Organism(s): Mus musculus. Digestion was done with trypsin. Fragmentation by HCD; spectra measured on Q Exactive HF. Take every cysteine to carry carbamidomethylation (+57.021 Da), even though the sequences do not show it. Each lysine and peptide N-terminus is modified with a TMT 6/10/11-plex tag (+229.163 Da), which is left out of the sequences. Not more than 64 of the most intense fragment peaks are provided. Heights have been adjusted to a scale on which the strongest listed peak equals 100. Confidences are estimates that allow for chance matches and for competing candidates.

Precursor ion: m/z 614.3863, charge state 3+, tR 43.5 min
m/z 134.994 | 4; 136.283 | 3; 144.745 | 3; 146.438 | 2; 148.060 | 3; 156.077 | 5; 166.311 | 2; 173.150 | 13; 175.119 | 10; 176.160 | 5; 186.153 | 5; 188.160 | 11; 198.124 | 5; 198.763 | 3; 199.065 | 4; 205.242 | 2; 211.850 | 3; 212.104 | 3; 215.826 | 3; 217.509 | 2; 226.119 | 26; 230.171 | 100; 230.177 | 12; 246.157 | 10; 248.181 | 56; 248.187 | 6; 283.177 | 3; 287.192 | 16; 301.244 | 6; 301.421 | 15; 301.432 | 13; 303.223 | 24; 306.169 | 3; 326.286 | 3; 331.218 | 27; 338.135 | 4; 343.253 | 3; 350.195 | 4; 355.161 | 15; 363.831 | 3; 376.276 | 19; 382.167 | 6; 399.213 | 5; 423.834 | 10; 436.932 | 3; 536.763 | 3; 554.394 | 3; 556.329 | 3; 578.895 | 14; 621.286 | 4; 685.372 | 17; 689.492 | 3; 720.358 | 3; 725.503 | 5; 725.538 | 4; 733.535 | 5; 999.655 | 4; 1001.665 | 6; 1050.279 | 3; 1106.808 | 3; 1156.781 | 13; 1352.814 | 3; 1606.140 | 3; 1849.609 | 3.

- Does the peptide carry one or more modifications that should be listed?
  Nope.

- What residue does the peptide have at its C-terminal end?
  Lysine (K).

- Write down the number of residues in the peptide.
  11 residues long.

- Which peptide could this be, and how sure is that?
  TPQEPGGVLKK, probability 0.95

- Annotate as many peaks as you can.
  - y1+, 376.28
- y2+, 733.54
- y7+, 1156.78
- y7++, 578.90
- b1+, 331.22
- b3+, 556.33
- b4+, 685.37
- a1+, 303.22
- internal-PGG, 212.10
- internal-PQE, 355.16
- intact tag, 230.17

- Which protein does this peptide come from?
  Guanine nucleotide-binding protein-like 1 (Gnl1, P36916), residues 263 to 273.

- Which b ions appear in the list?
  b1, b3 and b4.

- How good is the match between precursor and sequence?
  m/z (calc) = 614.3870; error = -1.1 ppm.